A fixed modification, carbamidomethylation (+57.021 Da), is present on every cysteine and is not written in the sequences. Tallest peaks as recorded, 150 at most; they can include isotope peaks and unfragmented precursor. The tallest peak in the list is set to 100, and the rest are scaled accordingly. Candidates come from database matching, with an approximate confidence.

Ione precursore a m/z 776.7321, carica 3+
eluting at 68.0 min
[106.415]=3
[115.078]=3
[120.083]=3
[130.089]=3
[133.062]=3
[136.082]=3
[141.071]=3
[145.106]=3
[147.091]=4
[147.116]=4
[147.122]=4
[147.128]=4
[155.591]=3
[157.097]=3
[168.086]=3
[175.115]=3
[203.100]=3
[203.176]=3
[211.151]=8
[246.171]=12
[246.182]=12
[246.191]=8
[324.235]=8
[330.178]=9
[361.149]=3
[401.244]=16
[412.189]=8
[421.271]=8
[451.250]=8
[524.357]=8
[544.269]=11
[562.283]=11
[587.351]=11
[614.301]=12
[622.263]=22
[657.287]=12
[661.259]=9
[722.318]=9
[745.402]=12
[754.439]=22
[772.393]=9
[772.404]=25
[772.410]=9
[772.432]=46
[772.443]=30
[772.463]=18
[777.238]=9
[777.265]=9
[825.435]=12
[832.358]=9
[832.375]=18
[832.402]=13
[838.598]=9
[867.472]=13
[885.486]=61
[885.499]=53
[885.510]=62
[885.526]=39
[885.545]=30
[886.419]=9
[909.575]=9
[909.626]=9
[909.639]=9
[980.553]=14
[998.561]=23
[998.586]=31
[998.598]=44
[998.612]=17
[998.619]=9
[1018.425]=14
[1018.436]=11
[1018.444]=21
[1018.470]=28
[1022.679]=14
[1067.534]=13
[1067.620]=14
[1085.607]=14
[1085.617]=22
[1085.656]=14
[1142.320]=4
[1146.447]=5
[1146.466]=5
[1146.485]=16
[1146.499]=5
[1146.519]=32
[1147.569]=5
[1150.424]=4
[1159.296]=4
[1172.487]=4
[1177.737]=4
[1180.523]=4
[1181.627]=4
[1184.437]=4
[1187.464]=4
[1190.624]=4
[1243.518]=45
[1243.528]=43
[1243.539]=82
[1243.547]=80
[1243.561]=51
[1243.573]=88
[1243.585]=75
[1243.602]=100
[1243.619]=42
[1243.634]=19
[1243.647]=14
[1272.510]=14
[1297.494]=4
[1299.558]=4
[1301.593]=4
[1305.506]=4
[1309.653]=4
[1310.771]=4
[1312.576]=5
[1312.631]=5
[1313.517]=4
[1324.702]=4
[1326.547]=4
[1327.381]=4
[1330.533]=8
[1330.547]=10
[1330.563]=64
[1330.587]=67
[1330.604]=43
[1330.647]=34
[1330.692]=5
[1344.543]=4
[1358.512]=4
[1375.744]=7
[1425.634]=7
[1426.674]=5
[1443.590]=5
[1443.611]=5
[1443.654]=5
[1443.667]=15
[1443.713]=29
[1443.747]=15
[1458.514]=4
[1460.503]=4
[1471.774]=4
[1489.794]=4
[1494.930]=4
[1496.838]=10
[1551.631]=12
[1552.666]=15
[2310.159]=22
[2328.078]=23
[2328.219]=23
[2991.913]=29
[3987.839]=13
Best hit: PLSYTPLIISPQGEYYMEVK (confidence 0.90)
Chemical formula: C109H166N22O32S; Matched intensity: 18%; Bonds covered: 10 of 19; Residues whose order the peaks leave open: P1-T5, P6-L7, G13-E14, Y15-E18
Ion assignments: 885.510 b8; 1243.561 y10; 772.432 b7; 998.598 b9; 1330.604 y11; 1146.519 y9; 1085.617 b10; 1018.444 y8; 1443.667 y12; 1067.620 b10-H2O; 832.402 y6; 246.182 y2; 657.287 y11-NH3(2+); 562.283 b5; 544.269 b5-H2O; 1426.674 y12-NH3; 1312.576 y11-H2O; 147.116 y1; 130.089 y1-NH3

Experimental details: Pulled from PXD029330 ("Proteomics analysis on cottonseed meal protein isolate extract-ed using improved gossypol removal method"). The sample was sourced from Gossypium hirsutum. Sample details: material: cottonseed meal protein isolate; treatment: gossypol removal (phosphoric acid in ethanol). Enzyme: trypsin. Instrument for these spectra: TripleTOF 6600.